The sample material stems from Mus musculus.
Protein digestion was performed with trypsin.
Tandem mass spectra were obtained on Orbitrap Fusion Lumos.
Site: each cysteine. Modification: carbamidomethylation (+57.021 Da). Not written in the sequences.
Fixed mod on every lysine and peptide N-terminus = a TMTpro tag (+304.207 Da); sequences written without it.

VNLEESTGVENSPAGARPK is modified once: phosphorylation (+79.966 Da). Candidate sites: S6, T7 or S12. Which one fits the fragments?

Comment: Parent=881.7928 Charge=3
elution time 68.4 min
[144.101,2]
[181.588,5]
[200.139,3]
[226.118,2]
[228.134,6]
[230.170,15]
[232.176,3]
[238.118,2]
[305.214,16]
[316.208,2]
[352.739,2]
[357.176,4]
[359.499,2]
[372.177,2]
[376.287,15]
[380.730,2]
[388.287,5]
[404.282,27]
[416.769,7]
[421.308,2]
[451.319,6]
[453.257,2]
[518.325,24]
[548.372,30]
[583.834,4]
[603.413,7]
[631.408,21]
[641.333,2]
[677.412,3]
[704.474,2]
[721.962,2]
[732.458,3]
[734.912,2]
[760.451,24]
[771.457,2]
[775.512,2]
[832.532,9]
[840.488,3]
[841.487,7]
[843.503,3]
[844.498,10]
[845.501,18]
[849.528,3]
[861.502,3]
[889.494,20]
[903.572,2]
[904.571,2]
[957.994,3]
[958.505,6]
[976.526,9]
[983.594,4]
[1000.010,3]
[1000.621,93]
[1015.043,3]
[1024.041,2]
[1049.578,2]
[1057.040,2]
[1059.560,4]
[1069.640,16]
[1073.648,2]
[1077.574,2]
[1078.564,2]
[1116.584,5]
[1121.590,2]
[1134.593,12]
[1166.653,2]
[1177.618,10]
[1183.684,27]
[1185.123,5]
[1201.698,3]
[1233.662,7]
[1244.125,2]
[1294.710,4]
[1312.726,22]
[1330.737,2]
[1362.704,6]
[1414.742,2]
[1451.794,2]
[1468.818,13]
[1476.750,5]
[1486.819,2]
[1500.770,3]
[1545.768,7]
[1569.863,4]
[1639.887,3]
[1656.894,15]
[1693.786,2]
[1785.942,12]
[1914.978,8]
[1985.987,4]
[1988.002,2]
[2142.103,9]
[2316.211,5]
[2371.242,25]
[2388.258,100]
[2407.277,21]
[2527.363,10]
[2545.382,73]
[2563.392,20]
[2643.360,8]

VNLEESTGVENS(ph)PAGARPK, with S12 as the site. Evidence: b(8) at 1134.593, b(9) at 1233.662 and b(10) at 1362.704. Fits S12. Does not fit T7. Modification at S12 explains b(6) at 976.526, b(8) at 1134.593 and b(9) at 1233.662; modification at S6 does not.

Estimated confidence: almost certain, 99%
Annotated peaks:
  200.139 internal NL-28
  226.118 internal PAG
  228.134 internal NL
  305.214 whole tag
  352.739 y(3)^2
  357.176 internal NLE
  372.177 internal LEE
  376.287 a(1)
  404.282 b(1)
  416.769 y(5)^2
  451.319 y(1)
  453.257 internal PAGAR
  518.325 b(2)
  548.372 y(2)
  603.413 a(3)
  631.408 b(3)
  641.333 y(9)^2
  704.474 y(3)
  732.458 a(4)
  734.912 y(12)-98^2
  760.451 b(4)
  775.512 y(4)
  832.532 y(5)
  861.502 a(5)
  889.494 b(5)
  903.572 y(6)
  957.994 y(16)-98^2
  976.526 b(6)
  983.594 y(7)-17
  1000.621 y(7)
  1049.578 a(7)
  1059.560 b(7)-18
  1069.640 y(8)-98
  1077.574 b(7)
  1116.584 b(8)-18
  1134.593 b(8)
  1183.684 y(9)-98
  1233.662 b(9)
  1312.726 y(10)-98
  1362.704 b(10)
  1468.818 y(12)-98
  1476.750 b(11)
  1545.768 b(12)-98
  1569.863 y(13)-98
  1656.894 y(14)-98
  1785.942 y(15)-98
  1914.978 y(16)-98
  2142.103 y(18)-98
  2643.360 precursor